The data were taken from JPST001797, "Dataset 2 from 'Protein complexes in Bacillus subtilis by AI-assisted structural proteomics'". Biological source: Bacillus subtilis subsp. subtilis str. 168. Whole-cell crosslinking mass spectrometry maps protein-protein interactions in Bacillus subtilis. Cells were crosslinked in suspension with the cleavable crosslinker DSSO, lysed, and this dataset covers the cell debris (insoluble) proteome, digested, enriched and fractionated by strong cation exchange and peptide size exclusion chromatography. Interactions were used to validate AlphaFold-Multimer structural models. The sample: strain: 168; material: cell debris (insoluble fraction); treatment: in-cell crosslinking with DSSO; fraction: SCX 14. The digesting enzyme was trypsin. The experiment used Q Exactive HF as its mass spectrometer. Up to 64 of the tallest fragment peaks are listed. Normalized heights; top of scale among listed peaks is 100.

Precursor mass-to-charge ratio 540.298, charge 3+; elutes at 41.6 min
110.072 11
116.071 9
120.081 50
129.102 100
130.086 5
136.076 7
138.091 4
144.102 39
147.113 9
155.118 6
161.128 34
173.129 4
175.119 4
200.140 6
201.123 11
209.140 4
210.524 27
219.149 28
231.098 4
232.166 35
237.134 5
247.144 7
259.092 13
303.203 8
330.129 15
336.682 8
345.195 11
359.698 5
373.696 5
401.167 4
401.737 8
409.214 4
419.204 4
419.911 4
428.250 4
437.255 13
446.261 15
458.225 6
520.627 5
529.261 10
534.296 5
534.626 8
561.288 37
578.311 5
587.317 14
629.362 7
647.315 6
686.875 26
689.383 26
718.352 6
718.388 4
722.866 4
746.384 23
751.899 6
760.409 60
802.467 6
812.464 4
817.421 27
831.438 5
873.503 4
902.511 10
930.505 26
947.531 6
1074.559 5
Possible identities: {"VFDRVEVLKDEAAK": 0.90}
Mods: none
Bonds covered: 5 of 13
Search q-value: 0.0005
Species: Bacillus subtilis
Observed mass: 1617.872 Da
Stretches of unproven order: R4-E6, V7-A13
Matched peaks: 129.102: y_1-18; 760.409: y_13^2; 120.081: F immonium; 219.149: a_2; 686.875: y_12^2; 746.384: b_6; 437.255: y_8^2; 201.123: y_2-17; 147.113: y_1; 534.626: p-17^3; 247.144: b_2; 629.362: y_11^2; 751.899: y_13-17^2; 200.140: y_2-18; 130.086: y_1-17; 534.296: p-18^3; 373.696: b_6^2; 873.503: y_8; 419.911: y_11^3; 428.250: y_8-18^2; 718.388: a_6; 419.204: internal FDR